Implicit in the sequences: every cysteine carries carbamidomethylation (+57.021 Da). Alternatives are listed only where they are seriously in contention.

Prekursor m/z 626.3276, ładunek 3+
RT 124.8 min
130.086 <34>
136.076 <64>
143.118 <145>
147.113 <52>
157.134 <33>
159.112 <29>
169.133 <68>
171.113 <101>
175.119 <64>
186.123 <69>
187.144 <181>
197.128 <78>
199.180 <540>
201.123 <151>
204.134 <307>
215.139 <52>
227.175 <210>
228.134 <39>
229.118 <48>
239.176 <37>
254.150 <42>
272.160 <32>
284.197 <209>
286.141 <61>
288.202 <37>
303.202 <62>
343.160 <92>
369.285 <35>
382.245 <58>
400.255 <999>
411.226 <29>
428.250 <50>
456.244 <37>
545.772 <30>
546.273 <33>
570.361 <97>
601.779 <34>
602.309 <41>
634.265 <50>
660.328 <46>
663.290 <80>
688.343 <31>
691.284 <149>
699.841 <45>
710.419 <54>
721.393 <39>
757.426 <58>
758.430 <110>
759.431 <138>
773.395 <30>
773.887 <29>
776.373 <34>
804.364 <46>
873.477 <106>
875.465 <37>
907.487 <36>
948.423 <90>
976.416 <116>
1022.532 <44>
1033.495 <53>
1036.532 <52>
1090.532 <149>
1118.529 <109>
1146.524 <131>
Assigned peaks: no assignments
Match: not identified
Observed mass: 1875.961 Da

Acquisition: The sample is from Mus musculus. Sample details: genotype: wild type. Enzymatic digestion was performed using trypsin. Which instrument and fragmentation? Q Exactive Plus and HCD.